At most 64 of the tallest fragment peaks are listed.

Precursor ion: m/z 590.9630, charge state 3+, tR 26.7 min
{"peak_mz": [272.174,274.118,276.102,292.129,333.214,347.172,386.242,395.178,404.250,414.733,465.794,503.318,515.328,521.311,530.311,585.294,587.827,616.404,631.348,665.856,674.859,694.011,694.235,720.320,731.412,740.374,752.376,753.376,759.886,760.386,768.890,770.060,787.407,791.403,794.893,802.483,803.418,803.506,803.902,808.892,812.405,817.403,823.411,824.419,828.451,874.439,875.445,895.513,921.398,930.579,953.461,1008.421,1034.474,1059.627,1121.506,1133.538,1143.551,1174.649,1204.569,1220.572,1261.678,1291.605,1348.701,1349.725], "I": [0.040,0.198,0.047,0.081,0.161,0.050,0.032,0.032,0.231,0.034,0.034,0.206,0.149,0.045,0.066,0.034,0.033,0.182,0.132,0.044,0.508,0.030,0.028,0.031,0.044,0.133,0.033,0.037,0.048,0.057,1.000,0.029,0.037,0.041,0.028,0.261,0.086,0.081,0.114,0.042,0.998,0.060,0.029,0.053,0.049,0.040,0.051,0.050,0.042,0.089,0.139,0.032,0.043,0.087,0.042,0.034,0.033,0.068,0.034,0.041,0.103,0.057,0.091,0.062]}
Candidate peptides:
1) FSGMSSDEKWLVASVK 99%
Modifications: none
Error: +0.8 ppm
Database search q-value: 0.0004
Explained peaks: 768.890 is y(14)^2+; 812.405 is y(15)^2+; 674.859 is y(12)^2+; 802.483 is y(7); 404.250 is y(4); 503.318 is y(5); 274.118 is b(3)-H2O; 616.404 is y(6); 333.214 is y(3); 740.374 is y(13)^2+; 631.348 is y(11)^2+; 1261.678 is y(11); 1348.701 is y(12); 930.579 is y(8); 1059.627 is y(9); 292.129 is b(3); 1174.649 is y(10); 530.311 is y(9)^2+; 760.386 is y(14)-H2O^2+ M+1; 759.886 is y(14)-H2O^2+; 276.102 is internal SGM; 521.311 is y(9)-H2O^2+; 665.856 is y(12)-H2O^2+; 465.794 is y(8)^2+; 587.827 is y(10)^2+; 386.242 is y(4)-H2O

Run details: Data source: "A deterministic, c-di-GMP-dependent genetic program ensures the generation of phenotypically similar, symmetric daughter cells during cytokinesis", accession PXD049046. The material is from Myxococcus xanthus. Cleaved with trypsin. MS2 spectra: HCD, acquired on Orbitrap Exploris 480.